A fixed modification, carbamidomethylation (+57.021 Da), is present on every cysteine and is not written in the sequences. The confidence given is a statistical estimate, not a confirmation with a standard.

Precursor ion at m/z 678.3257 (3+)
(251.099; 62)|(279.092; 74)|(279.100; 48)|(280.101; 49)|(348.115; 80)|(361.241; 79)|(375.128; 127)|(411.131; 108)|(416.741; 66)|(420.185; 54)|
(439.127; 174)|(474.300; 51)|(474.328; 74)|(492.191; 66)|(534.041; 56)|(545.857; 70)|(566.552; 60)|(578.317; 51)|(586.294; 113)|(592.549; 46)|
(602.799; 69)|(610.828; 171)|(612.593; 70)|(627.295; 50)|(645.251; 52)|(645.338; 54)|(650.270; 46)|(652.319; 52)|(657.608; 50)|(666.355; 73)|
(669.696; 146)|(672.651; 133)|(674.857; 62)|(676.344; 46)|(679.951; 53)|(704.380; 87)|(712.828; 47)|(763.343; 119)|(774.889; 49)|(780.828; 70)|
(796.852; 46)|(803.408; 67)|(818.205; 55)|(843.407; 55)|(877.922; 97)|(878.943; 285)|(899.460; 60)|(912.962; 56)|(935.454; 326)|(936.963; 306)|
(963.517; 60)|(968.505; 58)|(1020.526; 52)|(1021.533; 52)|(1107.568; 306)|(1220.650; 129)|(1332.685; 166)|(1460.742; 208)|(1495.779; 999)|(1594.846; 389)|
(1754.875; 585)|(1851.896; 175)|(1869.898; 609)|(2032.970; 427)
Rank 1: YDCVFQLSGMKDDIITK (0.99)
Mods: only the fixed ones
Formula: C89H141N21O29S2
Calculated monoisotopic mass: 2031.9645 Da
Mass error: -4.6 ppm
Explained intensity: 60%
Measured neutral mass: 2031.955 Da
Residues whose order the peaks leave open: I15-K17
Explained peaks: {"251.099": "a2", "279.100": "b2", "361.241": "y3", "411.131": "a3", "416.741": "y7 2+", "439.127": "b3", "474.328": "y4", "610.828": "y11 2+", "672.651": "precursor-NH3 3+", "674.857": "y12 2+", "704.380": "y6", "935.454": "y16 2+", "963.517": "y8", "1020.526": "y9", "1021.533": "y9 13C", "1107.568": "y10", "1220.650": "y11", "1495.779": "y13", "1594.846": "y14", "1754.875": "y15", "1851.896": "y16-H2O", "1869.898": "y16", "2032.970": "precursor"}

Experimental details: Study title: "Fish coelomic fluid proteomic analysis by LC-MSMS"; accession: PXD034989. The study characterises the proteome of rainbow trout coelomic fluid and looks for proteins that explain why salmonid eggs stay viable after ovulation. Coelomic fluid from three salmonid species was compared with ovarian fluid from non-salmonid fishes. Rainbow trout coelomic fluid was also fractionated by gel filtration and anion exchange, and the fractions that preserved egg viability were analysed. Proteolysis: trypsin. Mass spectrometer used: timsTOF Pro.